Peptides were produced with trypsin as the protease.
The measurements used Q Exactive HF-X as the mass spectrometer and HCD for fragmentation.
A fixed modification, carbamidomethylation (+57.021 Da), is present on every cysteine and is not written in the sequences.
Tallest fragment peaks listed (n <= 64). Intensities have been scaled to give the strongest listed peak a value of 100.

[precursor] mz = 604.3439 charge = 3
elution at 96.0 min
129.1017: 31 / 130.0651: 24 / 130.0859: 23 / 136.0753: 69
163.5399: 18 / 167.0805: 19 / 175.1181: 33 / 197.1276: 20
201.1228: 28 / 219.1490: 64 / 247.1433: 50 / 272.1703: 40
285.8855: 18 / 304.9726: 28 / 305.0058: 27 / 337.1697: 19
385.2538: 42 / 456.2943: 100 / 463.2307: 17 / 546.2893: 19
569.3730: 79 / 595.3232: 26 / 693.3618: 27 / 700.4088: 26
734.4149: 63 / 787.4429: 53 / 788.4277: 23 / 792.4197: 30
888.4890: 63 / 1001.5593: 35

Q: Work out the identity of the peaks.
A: y1 175.1181; y2 272.1703; y3 385.2538; y4 456.2943; y5 569.3730; y6 700.4088; y7 787.4429; y8 888.4890; b2 247.1433; b6-H2O 693.3618; b7-H2O 792.4197; a2 219.1490; int VT 201.1228; imm(Y) 136.0753

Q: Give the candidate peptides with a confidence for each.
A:
1. VFVTYTVLTSMIALPR [near certain]

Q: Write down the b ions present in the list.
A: b2.

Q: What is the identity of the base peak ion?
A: At m/z 456.2943: y4, corresponding to the last 4 residues (ALPR), charge 1+.